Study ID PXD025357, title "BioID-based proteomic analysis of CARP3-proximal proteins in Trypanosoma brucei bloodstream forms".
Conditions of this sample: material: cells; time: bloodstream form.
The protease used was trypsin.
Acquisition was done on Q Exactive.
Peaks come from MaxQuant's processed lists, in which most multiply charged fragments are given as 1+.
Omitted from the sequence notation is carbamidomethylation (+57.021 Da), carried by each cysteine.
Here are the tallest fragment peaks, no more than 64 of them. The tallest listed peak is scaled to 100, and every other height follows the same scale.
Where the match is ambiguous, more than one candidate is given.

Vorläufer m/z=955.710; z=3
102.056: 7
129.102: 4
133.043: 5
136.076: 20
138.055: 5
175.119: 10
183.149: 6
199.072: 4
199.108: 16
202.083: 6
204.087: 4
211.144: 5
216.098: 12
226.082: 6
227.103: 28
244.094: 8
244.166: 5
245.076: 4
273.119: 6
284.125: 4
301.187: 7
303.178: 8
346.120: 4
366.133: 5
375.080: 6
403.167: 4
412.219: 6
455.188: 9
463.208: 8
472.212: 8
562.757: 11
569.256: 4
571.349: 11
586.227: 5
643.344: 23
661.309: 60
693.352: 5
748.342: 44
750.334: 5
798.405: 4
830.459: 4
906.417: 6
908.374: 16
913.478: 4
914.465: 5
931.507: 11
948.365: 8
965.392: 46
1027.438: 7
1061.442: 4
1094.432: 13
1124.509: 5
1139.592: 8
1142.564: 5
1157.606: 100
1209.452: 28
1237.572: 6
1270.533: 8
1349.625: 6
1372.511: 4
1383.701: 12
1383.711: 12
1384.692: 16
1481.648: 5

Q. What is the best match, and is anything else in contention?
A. NSAGAAMGQCIEESSYDEGCSPTCGAR - very high, 99%

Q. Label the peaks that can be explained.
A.
- 102.056: imm. E
- 133.043: imm. C(cam)
- 136.076: imm. Y
- 175.119: y1
- 199.108: internal-PT
- 202.083: b2
- 216.098: internal-SAG
- 245.076: internal-DE
- 273.119: b3
- 303.178: y3
- 346.120: internal-GQC
- 403.167: internal-CIE
- 455.188: b6-NH3
- 463.208: y4
- 472.212: b6
- 586.227: b7-NH3
- 661.309: y6
- 748.342: y7
- 908.374: y8
- 948.365: b10
- 965.392: y9
- 1061.442: b11
- 1094.432: y10
- 1209.452: y11
- 1372.511: y12

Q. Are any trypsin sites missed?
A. Missed cleavages: none.

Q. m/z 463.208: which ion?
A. m/z: 463.208 | Ion: y4 | Description: the last 4 residues (CGAR), charge 1+

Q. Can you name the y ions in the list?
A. y1, y3, y4, y6, y7, y8, y9, y10, y11 and y12.